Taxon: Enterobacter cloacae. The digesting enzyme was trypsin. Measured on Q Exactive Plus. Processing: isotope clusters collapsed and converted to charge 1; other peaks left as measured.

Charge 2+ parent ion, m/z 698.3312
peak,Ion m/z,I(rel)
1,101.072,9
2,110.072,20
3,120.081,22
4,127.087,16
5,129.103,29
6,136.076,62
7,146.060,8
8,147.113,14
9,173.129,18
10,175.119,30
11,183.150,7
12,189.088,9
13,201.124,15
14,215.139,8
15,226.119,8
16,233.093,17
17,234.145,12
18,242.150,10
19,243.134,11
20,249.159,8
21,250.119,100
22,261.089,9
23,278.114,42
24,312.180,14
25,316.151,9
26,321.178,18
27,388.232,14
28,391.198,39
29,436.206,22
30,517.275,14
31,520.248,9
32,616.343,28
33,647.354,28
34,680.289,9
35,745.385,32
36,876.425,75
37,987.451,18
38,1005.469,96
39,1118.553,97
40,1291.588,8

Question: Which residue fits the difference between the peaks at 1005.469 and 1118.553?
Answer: With a residue mass of 113.084, leucine or isoleucine (L/I) matches the gap of 113.084.

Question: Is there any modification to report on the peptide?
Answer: No reportable modification.

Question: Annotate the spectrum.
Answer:
  136.076 Y immonium
  175.119 y1
  215.139 int(LE-CO)
  243.134 int(LE)
  250.119 a2
  261.089 b2-NH3
  278.114 b2
  388.232 y3
  391.198 b3
  517.275 y4
  616.343 y5
  745.385 y6
  876.425 y7
  987.451 y8-H2O
  1005.469 y8
  1118.553 y9

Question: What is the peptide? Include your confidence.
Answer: NYLEMEVEVNR
Estimated probability: 99%

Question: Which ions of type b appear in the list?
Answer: b2 and b3.